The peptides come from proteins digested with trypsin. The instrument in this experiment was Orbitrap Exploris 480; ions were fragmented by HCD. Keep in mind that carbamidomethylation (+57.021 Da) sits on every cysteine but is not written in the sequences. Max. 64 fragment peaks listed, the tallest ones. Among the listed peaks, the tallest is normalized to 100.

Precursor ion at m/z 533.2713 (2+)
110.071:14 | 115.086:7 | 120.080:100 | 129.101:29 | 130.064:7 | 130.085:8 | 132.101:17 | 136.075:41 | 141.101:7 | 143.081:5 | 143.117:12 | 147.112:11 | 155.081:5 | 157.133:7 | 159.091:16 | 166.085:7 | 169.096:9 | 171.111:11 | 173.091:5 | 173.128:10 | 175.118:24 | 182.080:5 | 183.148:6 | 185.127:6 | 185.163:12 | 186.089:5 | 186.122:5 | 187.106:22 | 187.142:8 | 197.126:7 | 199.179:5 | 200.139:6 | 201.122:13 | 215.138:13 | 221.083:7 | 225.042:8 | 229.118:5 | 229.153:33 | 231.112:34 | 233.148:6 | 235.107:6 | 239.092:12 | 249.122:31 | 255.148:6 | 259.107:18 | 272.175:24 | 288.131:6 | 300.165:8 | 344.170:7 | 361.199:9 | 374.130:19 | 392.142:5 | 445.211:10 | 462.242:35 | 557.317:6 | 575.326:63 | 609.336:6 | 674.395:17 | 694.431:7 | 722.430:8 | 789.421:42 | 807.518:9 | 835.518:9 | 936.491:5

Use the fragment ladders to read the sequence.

The neutral mass is 1064.528 Da for the 2+ precursor at m/z 533.2713.

y ions read from the C-terminal end; the starting point is water plus a proton (19.018):
y1 175.118: +156.100 = R
y2 361.199: +186.081 = W
y3 462.242: +101.043 = T
y4 575.326: +113.084 = L/I
y5 674.395: +99.069 = V
y6 789.421: +115.026 = D
y7 936.491: +147.070 = F
Beyond the last y ion, up to the whole peptide (MH+): 129.04 = E

We match the spectrum to EFDVLTWR, calculated mass 1064.529 Da. Telling L from I takes more than these masses.

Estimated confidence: very strong
Marked peaks: 175.118: y1, 361.199: y2, 462.242: y3, 575.326: y4, 674.395: y5, 789.421: y6, 936.491: y7, 392.142: b3, 344.170: y2-NH3, 445.211: y3-NH3, 557.317: y4-H2O, 259.107: b2-H2O, 374.130: b3-H2O, 249.122: a2, 187.142: int LT-CO, 197.126: int LT-H2O, 215.138: int LT, 288.131: int TW, 120.080: immonium F, 159.091: immonium W